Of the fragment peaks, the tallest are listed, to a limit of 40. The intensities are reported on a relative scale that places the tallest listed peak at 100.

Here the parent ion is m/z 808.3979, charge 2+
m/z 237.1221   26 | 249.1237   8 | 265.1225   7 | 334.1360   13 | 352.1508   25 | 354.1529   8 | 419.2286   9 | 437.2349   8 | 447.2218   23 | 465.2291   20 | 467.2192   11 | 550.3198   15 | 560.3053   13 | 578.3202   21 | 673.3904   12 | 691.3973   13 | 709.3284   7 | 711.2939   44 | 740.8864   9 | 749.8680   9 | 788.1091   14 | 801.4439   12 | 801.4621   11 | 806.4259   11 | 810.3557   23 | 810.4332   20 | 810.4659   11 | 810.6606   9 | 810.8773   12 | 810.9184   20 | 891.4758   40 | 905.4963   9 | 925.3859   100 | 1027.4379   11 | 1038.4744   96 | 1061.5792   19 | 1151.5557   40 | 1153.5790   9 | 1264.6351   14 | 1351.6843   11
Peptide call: TYSLLLDVEDYER
ID confidence: confident, 99%
Close rivals: none
Modifications: none
Precursor mass error: +2.2 ppm
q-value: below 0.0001
Protein: Protein PAT1 homolog 1 (PATL1, Q86TB9)
Taxon: Homo sapiens
Measured neutral mass: 1614.781 Da
Stretches of unproven order: T1-Y2, E9-D10, Y11-R13
Peak assignments:
m/z 237.1221   26 <a2+> | 249.1237   8 <n/a> | 265.1225   7 <b2+> | 334.1360   13 <b3-H2O+> | 352.1508   25 <b3+> | 354.1529   8 <n/a> | 419.2286   9 <n/a> | 437.2349   8 <n/a> | 447.2218   23 <b4-H2O+> | 465.2291   20 <b4+> | 467.2192   11 <y3+> | 550.3198   15 <a5+> | 560.3053   13 <b5-H2O+> | 578.3202   21 <b5+> | 673.3904   12 <b6-H2O+> | 691.3973   13 <b6+> | 709.3284   7 <n/a> | 711.2939   44 <y5+> | 740.8864   9 <n/a> | 749.8680   9 <n/a> | 788.1091   14 <n/a> | 801.4439   12 <n/a> | 801.4621   11 <n/a> | 806.4259   11 <b7+> | 810.3557   23 <y6+> | 810.4332   20 <n/a> | 810.4659   11 <n/a> | 810.6606   9 <n/a> | 810.8773   12 <n/a> | 810.9184   20 <n/a> | 891.4758   40 <n/a> | 905.4963   9 <b8+> | 925.3859   100 <y7+> | 1027.4379   11 <n/a> | 1038.4744   96 <y8+> | 1061.5792   19 <n/a> | 1151.5557   40 <y9+> | 1153.5790   9 <n/a> | 1264.6351   14 <y10+> | 1351.6843   11 <y11+>

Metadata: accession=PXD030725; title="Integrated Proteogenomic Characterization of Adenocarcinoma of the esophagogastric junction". Sample: Homo sapiens. Recorded for this sample: material: esophagogastric junction tissue. Proteins were subjected to digestion with trypsin. Note that the instrument was autoflex.